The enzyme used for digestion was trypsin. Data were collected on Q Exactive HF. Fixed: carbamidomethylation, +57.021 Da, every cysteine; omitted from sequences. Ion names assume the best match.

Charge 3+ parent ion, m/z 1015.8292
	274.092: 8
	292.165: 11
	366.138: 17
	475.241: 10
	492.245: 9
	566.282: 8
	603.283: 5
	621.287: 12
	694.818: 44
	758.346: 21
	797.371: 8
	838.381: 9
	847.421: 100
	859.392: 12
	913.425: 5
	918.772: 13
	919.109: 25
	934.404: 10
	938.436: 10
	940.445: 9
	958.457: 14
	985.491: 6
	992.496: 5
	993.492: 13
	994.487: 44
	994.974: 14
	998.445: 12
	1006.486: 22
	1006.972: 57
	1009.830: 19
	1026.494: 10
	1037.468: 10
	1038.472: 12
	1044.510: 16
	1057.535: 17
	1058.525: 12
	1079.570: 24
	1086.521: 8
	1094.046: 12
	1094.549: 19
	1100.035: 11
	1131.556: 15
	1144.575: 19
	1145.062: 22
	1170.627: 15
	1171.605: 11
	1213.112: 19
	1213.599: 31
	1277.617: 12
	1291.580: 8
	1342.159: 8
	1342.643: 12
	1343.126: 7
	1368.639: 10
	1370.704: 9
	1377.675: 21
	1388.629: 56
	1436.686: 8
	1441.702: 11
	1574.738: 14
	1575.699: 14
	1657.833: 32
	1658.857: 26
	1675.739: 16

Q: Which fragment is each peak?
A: 475.241 -> y3 +YHR | 847.421 -> y6 +PFQ | 994.487 -> y7 +F | 1131.556 -> y8 +H | 566.282 -> y8^2 | 1291.580 -> y9 +C | 1388.629 -> y10 +P | 694.818 -> y10^2 | 1675.739 -> y13 +TGE | 838.381 -> y13^2 | 938.436 -> y15^2 +TV | 994.974 -> y16^2 +L | 1044.510 -> y17^2 +V | 1094.046 -> y18^2 +V | 1144.575 -> y19^2 +T | 1213.112 -> y20^2 +H | 1277.617 -> y21^2 +E | 1377.675 -> y23^2 +AE | 918.772 -> y23^3 | 1441.702 -> y24^2 +K | 292.165 -> b2 +YK | 492.245 -> b4 +AE | 621.287 -> b5 +E | 758.346 -> b6 +H | 859.392 -> b7 +T | 958.457 -> b8 +V | 1057.535 -> b9 +V | 1170.627 -> b10 +L | 1657.833 -> b15 | 1026.494 -> b18^2 +PCH | 1100.035 -> b19^2 +F | 1368.639 -> y23-18^2 | 603.283 -> b5-18 | 940.445 -> b8-18 | 1009.830 -> p-18^3 | 919.109 -> y23^3 isotope | 1094.549 -> y18^2 isotope

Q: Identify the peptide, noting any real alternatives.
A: YKAEEHTVVLTVTGEPCHFPFQYHR
Assignment confidence: very strong, 99%
Alternative assignments: none